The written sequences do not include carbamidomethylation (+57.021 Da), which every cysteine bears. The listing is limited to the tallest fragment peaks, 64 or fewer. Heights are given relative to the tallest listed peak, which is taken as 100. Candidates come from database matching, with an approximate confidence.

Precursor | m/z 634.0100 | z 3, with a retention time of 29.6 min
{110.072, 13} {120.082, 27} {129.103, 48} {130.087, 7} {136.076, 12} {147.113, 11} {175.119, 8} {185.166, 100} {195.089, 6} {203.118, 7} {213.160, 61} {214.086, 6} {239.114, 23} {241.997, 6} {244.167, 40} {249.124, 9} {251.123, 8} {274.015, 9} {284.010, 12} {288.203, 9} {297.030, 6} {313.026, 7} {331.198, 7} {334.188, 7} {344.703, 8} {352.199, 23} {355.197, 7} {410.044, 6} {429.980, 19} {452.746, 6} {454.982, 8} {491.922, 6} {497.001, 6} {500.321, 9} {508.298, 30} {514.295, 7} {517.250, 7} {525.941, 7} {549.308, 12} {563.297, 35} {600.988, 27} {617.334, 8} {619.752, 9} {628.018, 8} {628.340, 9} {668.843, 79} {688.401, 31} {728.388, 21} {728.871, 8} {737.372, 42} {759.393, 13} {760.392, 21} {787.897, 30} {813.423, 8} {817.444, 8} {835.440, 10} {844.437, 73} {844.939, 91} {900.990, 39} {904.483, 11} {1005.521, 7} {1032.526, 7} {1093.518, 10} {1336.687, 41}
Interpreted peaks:
y1	147.113
y2	244.167
y4	500.321
y6	688.401
y6++	344.703
y7	817.444
y8	904.483
y8++	452.746
y9	1005.521
y12	1336.687
y12++	668.843
y13++	737.372
y14++	787.897
y15++	844.437
y15+++	563.297
y16+++	600.988
b2	213.160
y1-H2O	129.103
y1-NH3	130.087
y3-NH3	355.197
y15-H2O++	835.440
a2	185.166
p-NH3+++	628.340
internal TH	239.114
internal FT	249.124
internal LTH-H2O	334.188
internal LTH	352.199
imm(H)	110.072
imm(F)	120.082
y15++ M+1	844.939
Sequences that fit:
  VLLTHPSFTSESTKQPK	99%
PTMs: none
Precursor error: -1.1 ppm
Protein match: DNA polymerase beta (POLB, P06746)

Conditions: Material from Homo sapiens was analysed. The technique used to fragment the peptides was HCD.